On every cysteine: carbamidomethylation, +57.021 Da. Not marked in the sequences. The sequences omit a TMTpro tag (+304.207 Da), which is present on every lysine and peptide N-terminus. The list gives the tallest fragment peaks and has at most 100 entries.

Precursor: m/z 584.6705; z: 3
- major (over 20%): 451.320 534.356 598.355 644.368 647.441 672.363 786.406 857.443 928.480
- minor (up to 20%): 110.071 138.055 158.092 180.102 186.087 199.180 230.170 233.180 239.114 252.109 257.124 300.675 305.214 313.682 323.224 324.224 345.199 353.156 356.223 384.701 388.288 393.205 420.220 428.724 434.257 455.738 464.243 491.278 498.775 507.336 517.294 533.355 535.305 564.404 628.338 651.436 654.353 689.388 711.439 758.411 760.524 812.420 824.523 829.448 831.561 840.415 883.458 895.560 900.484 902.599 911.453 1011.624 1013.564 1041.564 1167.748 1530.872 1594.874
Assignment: ETHNAAIIM[+15.9949]K
P(correct): 99%
PTMs: oxidation on M9; Molecular formula: C64[13C]14H132N16[15N]4O22S; Error: -0.0 ppm; Intensity explained: 88%; Cleavages seen: 9 of 9; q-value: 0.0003; Species: Rattus norvegicus; Stretches of unproven order: none
Ions assigned: y1 (451.320) | y2 (598.355) | y3 (711.439) | y3++ (356.223) | y4 (824.523) | y5 (895.560) | b1 (434.257) | b2 (535.305) | b3 (672.363) | b4 (786.406) | b5 (857.443) | b6 (928.480) | b7 (1041.564) | y2-CH4SO (534.356) | y3-CH4SO (647.441) | y3-CH4SO++ (324.224) | y4-CH4SO (760.524) | y5-CH4SO (831.561) | y6-CH4SO (902.599) | b2-H2O (517.294) | b3-H2O (654.353) | b4-H2O++ (384.701) | b5-NH3 (840.415) | b5-H2O++ (420.220) | b6-NH3 (911.453) | b6-H2O++ (455.738) | a3 (644.368) | a4 (758.411) | a5 (829.448) | a6 (900.484) | a7 (1013.564) | int. NA-CO (158.092) | int. NA (186.087) | int. TH (239.114) | int. HN (252.109) | int. NAA (257.124) | int. THN (353.156) | imm H (110.071) | whole tag (305.214)

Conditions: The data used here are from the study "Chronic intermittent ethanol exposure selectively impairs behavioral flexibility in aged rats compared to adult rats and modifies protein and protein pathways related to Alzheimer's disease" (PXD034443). Species: Rattus norvegicus. Hippocampus homogenized in 8 M urea/HEPES by sonication, reduced with TCEP, alkylated with iodoacetamide, trypsin digested; TMTpro labelled, fractionated, phosphopeptides enriched for phospho runs; analysed on Q Exactive HF. Conditions of this sample: material: hippocampus; time: aged (70 weeks old at start); tmt mix: ethanol gavage and water gavage rats; fraction: 2. Protease: trypsin. Recorded on Q Exactive HF.